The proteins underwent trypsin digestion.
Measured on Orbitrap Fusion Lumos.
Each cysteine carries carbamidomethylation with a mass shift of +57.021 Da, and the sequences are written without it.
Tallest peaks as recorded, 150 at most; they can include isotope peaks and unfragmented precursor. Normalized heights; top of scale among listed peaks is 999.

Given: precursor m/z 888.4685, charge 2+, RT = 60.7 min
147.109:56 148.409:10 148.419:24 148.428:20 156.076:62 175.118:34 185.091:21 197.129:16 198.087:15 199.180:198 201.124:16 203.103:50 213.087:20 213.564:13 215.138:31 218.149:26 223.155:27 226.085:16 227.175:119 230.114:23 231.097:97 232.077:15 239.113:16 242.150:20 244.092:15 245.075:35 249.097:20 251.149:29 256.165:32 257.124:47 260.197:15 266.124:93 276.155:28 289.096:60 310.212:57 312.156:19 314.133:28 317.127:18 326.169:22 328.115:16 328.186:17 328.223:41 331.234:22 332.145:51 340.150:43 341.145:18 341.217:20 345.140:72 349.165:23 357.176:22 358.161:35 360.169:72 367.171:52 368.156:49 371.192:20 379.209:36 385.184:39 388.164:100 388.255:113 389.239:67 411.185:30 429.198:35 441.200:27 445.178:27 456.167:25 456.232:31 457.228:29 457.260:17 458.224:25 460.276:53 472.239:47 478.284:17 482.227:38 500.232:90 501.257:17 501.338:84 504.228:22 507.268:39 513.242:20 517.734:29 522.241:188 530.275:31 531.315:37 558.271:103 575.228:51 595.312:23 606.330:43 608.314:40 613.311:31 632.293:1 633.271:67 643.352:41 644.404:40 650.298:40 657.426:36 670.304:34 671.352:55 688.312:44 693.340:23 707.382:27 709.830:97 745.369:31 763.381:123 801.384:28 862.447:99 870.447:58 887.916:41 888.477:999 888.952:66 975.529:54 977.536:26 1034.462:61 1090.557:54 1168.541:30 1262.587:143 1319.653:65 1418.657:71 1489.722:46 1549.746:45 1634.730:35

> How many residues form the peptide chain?
Length: 15 residues.

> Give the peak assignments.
[(156.076, "y1 +H"), (257.124, "y2 +T"), (385.184, "y3 +Q"), (522.241, "y4 +H"), (650.298, "y5 +Q"), (763.381, "y6 +L"), (862.447, "y7 +V"), (975.529, "y8 +I"), (1090.557, "y9 +D"), (1319.653, "y11 +TQ"), (1549.746, "y13 +TE"), (227.175, "b2 +II"), (328.223, "b3 +T"), (457.260, "b4 +E"), (801.384, "b7 +TQD"), (239.113, "y2-H2O"), (367.171, "y3-H2O"), (368.156, "y3-NH3"), (504.228, "y4-H2O"), (632.293, "y5-H2O"), (633.271, "y5-NH3"), (745.369, "y6-H2O"), (310.212, "b3-H2O"), (199.180, "a2"), (314.133, "int TET-H2O"), (328.186, "int DIV"), (332.145, "int TET"), (341.217, "int VLQ"), (345.140, "int TQD"), (357.176, "int QDI"), (379.209, "int LQH"), (458.224, "int TQDI"), (507.268, "int LQHQ")]

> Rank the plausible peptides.
IITETQDIVLQHQTH
Confidence: secure

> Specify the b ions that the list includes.
b2, b3, b4 and b7.